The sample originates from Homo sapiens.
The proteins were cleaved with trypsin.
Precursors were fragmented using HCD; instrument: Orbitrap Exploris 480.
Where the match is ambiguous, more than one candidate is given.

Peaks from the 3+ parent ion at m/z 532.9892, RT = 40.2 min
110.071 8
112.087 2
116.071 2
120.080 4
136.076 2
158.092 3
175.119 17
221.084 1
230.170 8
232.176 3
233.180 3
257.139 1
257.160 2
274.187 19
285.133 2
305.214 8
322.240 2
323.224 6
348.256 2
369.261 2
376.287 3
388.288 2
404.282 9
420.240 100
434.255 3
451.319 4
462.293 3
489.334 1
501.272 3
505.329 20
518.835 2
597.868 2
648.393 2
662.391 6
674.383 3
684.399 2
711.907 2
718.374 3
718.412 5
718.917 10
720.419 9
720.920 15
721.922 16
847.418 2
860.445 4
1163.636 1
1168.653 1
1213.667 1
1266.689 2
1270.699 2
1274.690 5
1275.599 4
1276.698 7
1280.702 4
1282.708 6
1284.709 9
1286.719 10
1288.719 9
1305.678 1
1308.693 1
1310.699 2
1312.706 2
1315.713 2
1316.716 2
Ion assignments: 175.119 [y1+], 274.187 [y2+], 674.383 [y6+], 860.445 [y8+], 369.261 [b1++], 462.293 [b3++], 518.835 [b4++], 597.868 [b6++], 662.391 [b7++], 158.092 [y1-NH3+], 257.160 [y2-NH3+], 112.087 [imm R-NH3], 305.214 [cleaved tag]
Putative peptide: (tmtpro)-K(tmtpro)GEITGEVR
Match confidence: tentative
Runners-up: (tmtpro)-K(tmtpro)GELTGEVR (tentative)
Precursor neutral mass: 1595.946 Da